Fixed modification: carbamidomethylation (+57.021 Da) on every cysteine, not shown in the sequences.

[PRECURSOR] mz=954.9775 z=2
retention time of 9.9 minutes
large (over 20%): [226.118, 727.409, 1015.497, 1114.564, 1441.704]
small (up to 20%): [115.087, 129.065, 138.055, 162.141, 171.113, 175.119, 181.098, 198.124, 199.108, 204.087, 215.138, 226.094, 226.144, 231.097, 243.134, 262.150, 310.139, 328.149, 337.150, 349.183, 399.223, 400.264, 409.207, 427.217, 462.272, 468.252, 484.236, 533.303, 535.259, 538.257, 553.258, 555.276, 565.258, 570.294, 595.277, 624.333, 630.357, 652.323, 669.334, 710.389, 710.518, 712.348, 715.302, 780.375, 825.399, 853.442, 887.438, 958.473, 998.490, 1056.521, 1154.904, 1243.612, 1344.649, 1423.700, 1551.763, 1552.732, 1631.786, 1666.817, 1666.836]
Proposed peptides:
1. LEPQPTEVGACPPALSSR [99%]
Mods: only the fixed ones
Formula: C81H133N23O28S
Calculated monoisotopic mass: 1907.9411 Da
Precursor error: -0.3 ppm
Intensity explained: 85%
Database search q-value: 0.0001
Neutral mass: 1907.940 Da
Stretches of unproven order: L1-E2, P3-Q4
Peak annotations:
int GA	129.065
int PT-CO	171.113
y1+	175.119
int PT-H2O	181.098
int PQ-CO	198.124
int PT	199.108
a2+	215.138
int PQ	226.118
int TE	231.097
b2+	243.134
y2+	262.150
int PTE-H2O	310.139
int PTE	328.149
y3+	349.183
int PTEV	427.217
y4+	462.272
int PTEVG	484.236
y5+	533.303
int PQPTE	553.258
int PTEVGA	555.276
y6+	630.357
y7-NH3+	710.389
y14-H2O++	712.348
y7+	727.409
y16-NH3++	825.399
y8+	887.438
y9+	958.473
y10+	1015.497
y11+	1114.564
y12+	1243.612
y13+	1344.649
y14-H2O+	1423.700
y14+	1441.704
y15-H2O+	1551.763
y15-NH3+	1552.732
y16+	1666.817

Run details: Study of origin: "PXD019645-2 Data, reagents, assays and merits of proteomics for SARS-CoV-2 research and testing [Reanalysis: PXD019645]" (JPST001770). enzyme=trypsin. MS used: Orbitrap Fusion Lumos.